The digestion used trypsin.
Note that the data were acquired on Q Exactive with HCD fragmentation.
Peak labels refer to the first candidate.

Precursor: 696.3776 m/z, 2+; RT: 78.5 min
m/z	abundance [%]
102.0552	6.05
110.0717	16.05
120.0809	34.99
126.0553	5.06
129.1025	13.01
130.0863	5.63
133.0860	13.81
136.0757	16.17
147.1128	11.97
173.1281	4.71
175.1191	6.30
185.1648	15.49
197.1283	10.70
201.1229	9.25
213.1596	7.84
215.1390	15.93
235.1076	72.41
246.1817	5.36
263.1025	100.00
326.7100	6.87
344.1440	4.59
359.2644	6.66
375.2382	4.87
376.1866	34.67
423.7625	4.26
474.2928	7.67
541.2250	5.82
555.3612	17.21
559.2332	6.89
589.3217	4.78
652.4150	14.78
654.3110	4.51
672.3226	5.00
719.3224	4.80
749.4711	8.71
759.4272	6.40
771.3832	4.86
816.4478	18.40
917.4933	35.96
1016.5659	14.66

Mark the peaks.
147.1128 [y1], 246.1817 [y2], 359.2644 [y3], 474.2928 [y4], 589.3217 [y5], 759.4272 [y7], 816.4478 [y8], 917.4933 [y9], 1016.5659 [y10], 263.1025 [b2], 376.1866 [b3], 129.1025 [y1-H2O], 130.0863 [y1-NH3], 235.1076 [a2], 173.1281 [internal-VT-CO], 185.1648 [internal-LV-CO], 201.1229 [internal-VT], 213.1596 [internal-LV], 344.1440 [internal-LDD], 120.0809 [imm F]

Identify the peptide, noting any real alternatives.
- DFLVTGGLDDLVK (almost certain)

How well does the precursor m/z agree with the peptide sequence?
We calculate m/z 696.3745, so the error is +4.5 ppm.

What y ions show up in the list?
y1, y2, y3, y4, y5, y7, y8, y9 and y10.